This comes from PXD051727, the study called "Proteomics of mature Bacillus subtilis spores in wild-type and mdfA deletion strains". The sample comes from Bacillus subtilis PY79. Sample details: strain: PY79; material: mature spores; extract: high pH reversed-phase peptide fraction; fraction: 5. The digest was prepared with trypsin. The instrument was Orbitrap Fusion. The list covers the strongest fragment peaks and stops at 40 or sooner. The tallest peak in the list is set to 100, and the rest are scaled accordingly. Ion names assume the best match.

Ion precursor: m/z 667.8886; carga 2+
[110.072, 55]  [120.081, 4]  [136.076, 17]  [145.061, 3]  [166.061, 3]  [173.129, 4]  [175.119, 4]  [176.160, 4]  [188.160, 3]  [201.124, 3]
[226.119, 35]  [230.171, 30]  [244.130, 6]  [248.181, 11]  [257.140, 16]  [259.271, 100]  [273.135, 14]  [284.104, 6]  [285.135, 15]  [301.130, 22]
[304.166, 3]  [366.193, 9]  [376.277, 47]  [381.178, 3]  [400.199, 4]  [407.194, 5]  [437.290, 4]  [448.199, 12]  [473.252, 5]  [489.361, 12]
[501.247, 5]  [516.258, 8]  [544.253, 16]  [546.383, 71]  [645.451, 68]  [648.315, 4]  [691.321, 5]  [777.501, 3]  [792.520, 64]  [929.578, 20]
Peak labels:
| m/z | ion |
|---|---|
| 376.28 | y1 +K[+229.1629] |
| 489.36 | y2 +I |
| 546.38 | y3 +G |
| 645.45 | y4 +V |
| 792.52 | y5 +F |
| 929.58 | y6 +H |
| 257.14 | internal HF-CO |
| 273.14 | internal YH-CO |
| 285.14 | internal HF |
| 301.13 | internal YH |
| 304.17 | internal FVG |
| 400.20 | internal VYH |
| 448.20 | internal YHF |
| 110.07 | imm. H |
| 120.08 | imm. F |
| 136.08 | imm. Y |
| 230.17 | intact tag |
Candidates, best first:
* [+42.0106]-TVYHFVGIK[+229.1629]	very high
Elemental formula: C62[13C]4H100N13[15N]O15 | Calculated mass: 1333.7597 Da | Precursor error: +2.2 ppm | Share of listed intensity explained: 66% | Bonds covered: 6 of 8 | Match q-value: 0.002 | From protein: UDP-N-acetylmuramate--L-alanine ligase (murC, P40778) | Residues: 2-10 | Observed mass: 1333.763 Da